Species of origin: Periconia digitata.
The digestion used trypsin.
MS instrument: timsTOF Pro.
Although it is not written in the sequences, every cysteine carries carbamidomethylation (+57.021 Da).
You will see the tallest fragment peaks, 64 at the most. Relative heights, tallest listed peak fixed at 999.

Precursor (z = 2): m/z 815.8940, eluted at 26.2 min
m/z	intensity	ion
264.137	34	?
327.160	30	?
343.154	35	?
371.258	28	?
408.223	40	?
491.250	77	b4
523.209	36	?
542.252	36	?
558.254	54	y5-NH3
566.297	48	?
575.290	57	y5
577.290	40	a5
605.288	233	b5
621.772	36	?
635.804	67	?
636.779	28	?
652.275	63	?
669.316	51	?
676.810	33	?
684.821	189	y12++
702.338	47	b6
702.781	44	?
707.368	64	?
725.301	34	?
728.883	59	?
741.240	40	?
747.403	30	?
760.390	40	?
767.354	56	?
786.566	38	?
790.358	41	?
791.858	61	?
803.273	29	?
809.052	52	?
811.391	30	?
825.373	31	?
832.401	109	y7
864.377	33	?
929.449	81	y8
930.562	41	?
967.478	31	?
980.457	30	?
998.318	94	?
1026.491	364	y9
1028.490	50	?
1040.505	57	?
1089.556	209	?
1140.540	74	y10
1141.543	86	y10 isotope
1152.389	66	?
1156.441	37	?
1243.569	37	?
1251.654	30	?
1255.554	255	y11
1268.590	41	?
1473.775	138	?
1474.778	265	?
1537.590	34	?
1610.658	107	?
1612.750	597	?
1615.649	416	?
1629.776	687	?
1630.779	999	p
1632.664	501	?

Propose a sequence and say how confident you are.
YVLDNPPEQWQGGK
Confidence: secure
Could also be: -